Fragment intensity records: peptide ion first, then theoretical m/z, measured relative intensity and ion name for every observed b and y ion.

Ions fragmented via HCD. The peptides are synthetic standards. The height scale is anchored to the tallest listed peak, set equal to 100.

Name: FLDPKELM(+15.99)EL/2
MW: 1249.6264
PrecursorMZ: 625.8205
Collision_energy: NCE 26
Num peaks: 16
132.1019 6 y1
261.1598 45 b2
376.1867 41 b3
408.1799 6 y3
438.2308 5 y7++
495.7519 13 b8++
521.2640 2 y4
552.2863 2 y9++
560.2732 16 b9++
650.3066 1 y5
778.4015 5 y6
843.4611 10 b7
875.4543 100 y7
990.4812 92 y8
1103.5653 9 y9
1119.5391 12 b9

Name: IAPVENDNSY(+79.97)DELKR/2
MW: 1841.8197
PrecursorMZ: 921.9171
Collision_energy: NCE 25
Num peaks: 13
175.1190 1 y1
282.1812 1 b3
381.2496 1 b4
510.2922 1 b5
731.7960 3 y11++
829.8565 100 y13++
865.3751 11 y14++
903.3972 1 y6
990.4292 1 y7
1104.4722 5 y8
1219.4990 1 y9
1333.5420 5 y10
1462.5846 3 y11

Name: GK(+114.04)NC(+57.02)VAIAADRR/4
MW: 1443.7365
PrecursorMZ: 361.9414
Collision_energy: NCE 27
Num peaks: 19
166.1137 15 y2++
175.1190 9 y1
259.1457 2 y4++
287.6237 2 b4++
294.6642 15 y5++
300.1666 6 b2
331.2201 10 y2
351.2063 22 y6++
386.7249 100 y7++
414.2096 5 b3
429.2185 4 b7++
436.2591 21 y8++
446.2470 2 y3
500.2556 4 b9++
516.2744 7 y9++
517.2841 2 y4
573.2958 8 y10++
574.2402 6 b4
588.3212 6 y5

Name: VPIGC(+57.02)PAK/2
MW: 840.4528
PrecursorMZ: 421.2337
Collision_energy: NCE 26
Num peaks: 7
147.1128 2 y1
197.1284 6 b2
315.2027 4 y3
371.6995 100 y7++
532.2548 23 y5
645.3389 23 y6
742.3916 17 y7

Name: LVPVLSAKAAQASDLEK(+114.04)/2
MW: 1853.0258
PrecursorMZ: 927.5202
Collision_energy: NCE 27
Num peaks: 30
213.1598 6 b2
261.1557 34 y1
310.2125 8 b3
390.1983 10 y2
409.2809 2 b4
503.2824 8 y3
522.3650 3 b5
618.3093 4 y4
705.3414 5 y5
723.3834 4 y13++
776.3785 7 y6
808.5291 2 b8
821.4440 100 y15++
870.9781 8 y16++
879.5662 5 b9
904.4371 3 y7
950.6033 4 b10
975.4742 4 y8
1046.5112 7 y9
1078.6619 4 b11
1149.6990 3 b12
1174.6062 6 y10
1236.7311 2 b13
1245.6433 5 y11
1332.6754 13 y12
1351.7579 3 b14
1445.7594 6 y13
1464.8420 3 b15
1593.8846 9 b16
1641.8806 6 y15

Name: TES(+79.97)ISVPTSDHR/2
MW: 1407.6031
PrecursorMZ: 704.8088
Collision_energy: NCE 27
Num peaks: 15
175.1190 3 y1
231.0975 6 b2
312.1779 12 y2
356.6723 1 y6++
398.0959 2 b3
506.2645 2 y9++
514.2368 2 y4
589.7637 4 y10++
598.2120 3 b5
615.2845 2 y5
712.3373 100 y6
811.4057 12 y7
898.4377 30 y8
1011.5218 6 y9
1178.5201 2 y10

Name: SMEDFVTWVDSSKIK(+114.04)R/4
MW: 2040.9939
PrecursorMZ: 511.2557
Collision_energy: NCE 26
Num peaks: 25
175.1190 3 y1
219.0798 8 b2
348.1224 3 b3
349.5366 5 y8+++
373.2376 2 y5++
411.5630 10 y9+++
416.7536 12 y6++
417.2568 3 y2
445.2456 18 y10+++
463.1493 9 b4
474.2671 63 y7++
523.8013 100 y8++
527.2912 2 y12+++
610.2177 27 b5
616.8409 82 y9++
667.3647 92 y10++
709.2861 14 b6
716.8990 9 y11++
790.4332 4 y12++
810.3339 6 b7
832.4999 3 y6
847.9467 2 y13++
947.5269 9 y7
996.4131 3 b8
1046.5953 4 y8